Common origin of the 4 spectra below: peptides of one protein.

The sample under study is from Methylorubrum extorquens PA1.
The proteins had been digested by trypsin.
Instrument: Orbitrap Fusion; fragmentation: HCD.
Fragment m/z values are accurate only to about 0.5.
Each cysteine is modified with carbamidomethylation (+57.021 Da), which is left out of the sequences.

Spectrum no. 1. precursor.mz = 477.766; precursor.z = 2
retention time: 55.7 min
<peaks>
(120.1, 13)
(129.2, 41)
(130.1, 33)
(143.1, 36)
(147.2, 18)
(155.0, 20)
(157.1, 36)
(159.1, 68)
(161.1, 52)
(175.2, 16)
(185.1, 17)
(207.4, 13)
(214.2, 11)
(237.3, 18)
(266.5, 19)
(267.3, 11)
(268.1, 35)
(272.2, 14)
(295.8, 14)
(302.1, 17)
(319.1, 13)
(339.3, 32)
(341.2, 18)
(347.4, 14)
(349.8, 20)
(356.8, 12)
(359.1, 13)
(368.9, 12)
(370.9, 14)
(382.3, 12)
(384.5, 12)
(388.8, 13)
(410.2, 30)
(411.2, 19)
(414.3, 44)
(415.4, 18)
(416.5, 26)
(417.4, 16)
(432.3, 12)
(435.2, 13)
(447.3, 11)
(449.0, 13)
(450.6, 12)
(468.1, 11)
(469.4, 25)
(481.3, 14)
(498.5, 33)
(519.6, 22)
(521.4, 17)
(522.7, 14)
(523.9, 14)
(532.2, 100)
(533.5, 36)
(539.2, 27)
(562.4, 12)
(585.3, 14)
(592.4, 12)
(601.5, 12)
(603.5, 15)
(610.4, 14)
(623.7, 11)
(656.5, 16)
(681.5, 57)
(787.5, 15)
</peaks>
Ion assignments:
161.1,y2 +AA
143.1,b2 +AA
272.2,b3 +E
539.2,b6 +PVA
610.4,b7 +A
681.5,b8 +A
592.4,b7-H2O
341.2,a4
Proposed peptides:
- AAEPVAAAIAA (prob. 0.99)

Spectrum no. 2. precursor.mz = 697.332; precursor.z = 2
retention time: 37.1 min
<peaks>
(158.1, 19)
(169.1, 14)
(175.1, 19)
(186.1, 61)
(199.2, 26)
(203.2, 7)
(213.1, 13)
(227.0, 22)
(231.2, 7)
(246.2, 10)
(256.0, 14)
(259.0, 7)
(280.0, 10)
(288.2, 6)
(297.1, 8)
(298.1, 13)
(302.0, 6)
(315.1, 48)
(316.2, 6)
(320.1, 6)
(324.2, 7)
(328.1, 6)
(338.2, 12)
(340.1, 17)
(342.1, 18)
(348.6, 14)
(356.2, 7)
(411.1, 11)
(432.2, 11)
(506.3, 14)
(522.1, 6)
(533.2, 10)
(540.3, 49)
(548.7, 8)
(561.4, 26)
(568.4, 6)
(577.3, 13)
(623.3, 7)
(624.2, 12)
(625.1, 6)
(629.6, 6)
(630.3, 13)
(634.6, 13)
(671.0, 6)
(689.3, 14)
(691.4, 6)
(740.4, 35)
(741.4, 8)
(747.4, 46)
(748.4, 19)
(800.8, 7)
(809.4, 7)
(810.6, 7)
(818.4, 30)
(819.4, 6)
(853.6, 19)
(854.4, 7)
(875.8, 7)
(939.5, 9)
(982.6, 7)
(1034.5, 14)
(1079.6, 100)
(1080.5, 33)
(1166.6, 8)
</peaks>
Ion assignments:
175.1,y1 +R
506.3,y4 +TTE
577.3,y5 +A
740.4,y6 +Y
853.6,y7 +I
982.6,y8 +E
1079.6,y9 +P
540.3,y9²⁺
186.1,b2 +NA
315.1,b3 +E
169.1,b2-NH3
297.1,b3-H2O
298.1,b3-NH3
158.1,a2 or y1-NH3
741.4,y6 iso1
854.4,y7 iso1
1080.5,y9 iso1
Proposed peptides:
- NAEPEIYATTER (prob. 0.99)

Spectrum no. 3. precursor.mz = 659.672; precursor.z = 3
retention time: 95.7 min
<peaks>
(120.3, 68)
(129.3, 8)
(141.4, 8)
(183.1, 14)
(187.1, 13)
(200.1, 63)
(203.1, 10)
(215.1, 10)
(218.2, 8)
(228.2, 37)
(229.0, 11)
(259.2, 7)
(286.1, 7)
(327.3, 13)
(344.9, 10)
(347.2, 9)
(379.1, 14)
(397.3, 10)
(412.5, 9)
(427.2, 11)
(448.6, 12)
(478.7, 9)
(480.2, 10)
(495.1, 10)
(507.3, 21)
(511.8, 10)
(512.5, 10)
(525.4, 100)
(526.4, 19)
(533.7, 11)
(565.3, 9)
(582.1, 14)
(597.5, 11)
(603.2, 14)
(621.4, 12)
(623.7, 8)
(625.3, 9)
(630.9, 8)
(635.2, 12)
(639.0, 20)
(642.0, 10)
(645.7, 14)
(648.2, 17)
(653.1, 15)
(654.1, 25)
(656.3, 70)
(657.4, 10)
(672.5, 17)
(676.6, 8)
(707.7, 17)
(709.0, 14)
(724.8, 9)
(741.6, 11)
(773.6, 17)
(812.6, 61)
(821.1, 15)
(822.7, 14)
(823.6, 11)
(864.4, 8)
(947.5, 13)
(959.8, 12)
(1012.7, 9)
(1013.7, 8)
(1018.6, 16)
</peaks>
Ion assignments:
218.2,y2 +AK
525.4,y5 +PPI
656.3,y6 +M
812.6,y8 +GV
228.2,b2 +NI
327.3,b3 +V
286.1,b5²⁺ +ML
672.5,b6 +T
947.5,b8 +CD
1018.6,b9 +A
129.3,y1-H2O
200.1,a2 or y2-H2O
120.3,F immonium
526.4,y5 iso1
657.4,y6 iso1
Proposed peptides:
- NIVMLTCDAFGVMPPIAK (prob. 0.99)

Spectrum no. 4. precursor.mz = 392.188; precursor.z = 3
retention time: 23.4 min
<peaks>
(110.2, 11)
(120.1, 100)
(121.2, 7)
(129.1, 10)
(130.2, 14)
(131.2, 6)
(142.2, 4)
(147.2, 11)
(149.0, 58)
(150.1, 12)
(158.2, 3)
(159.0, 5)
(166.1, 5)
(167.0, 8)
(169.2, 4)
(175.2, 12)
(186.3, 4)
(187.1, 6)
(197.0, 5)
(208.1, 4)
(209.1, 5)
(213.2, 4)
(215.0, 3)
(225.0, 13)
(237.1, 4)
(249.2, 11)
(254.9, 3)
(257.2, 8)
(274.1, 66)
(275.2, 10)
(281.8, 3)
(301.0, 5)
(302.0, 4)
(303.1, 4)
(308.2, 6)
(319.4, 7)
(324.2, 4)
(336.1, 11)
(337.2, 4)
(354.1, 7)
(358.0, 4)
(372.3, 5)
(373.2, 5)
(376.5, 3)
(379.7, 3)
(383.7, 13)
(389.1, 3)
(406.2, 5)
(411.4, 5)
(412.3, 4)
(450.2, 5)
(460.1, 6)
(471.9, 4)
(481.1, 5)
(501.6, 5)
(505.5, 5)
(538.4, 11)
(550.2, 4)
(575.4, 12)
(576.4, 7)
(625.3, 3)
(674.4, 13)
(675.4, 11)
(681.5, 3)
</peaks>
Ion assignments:
175.2,y1 +R
274.1,y2 +V
575.4,y5 +DAD
674.4,y6 +V
257.2,y2-NH3
249.2,a2
336.1,a3
110.2,H immonium
120.1,F immonium
Proposed peptides:
- FESHVDADVR (prob. 0.99)

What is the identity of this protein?
Phosphoenolpyruvate carboxykinase (ATP) (pckA, A9W382).

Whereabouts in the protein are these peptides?
NAEPEIYATTER (285-296), NIVMLTCDAFGVMPPIAK (347-364), FESHVDADVR (519-528), AAEPVAAAIAA (529-539).

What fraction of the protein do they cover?
Of the 539 residues in the protein, the peptides cover 51, or 9%.